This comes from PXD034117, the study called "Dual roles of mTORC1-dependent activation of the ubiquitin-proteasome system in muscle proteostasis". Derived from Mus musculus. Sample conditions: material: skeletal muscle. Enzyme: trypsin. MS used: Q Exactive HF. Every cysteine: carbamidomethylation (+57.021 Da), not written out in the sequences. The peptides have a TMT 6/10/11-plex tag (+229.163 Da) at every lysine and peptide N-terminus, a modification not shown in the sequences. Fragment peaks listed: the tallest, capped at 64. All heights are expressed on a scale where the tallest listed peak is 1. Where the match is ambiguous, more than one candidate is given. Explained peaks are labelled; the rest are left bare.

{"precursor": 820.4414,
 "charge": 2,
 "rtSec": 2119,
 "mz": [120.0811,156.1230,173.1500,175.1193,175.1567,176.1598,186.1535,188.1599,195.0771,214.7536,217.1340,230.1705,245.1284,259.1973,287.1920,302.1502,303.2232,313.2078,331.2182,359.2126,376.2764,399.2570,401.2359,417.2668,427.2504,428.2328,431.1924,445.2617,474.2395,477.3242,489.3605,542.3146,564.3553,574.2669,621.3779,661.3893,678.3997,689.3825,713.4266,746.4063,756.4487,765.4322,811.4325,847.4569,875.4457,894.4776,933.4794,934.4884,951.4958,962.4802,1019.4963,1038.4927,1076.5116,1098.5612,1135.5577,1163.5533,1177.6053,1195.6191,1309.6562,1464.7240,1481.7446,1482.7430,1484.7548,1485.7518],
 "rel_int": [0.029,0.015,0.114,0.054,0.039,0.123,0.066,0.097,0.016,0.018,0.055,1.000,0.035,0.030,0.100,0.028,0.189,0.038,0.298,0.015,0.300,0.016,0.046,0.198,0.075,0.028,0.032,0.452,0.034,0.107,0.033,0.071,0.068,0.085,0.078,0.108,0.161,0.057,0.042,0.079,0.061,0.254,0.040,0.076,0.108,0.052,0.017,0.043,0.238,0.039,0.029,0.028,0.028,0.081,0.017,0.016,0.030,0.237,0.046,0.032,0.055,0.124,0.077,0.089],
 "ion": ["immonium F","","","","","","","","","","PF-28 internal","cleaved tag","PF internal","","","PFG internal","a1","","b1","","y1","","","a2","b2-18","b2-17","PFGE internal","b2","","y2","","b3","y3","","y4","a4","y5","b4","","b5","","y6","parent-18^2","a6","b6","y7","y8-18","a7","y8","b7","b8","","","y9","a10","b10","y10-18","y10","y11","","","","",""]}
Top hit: TNPFGESGGSTK
Certainty: very high
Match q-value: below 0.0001
From protein: DCC-interacting protein 13-alpha (Appl1, Q8K3H0)
Species: Mus musculus
Residues whose order the peaks leave open: none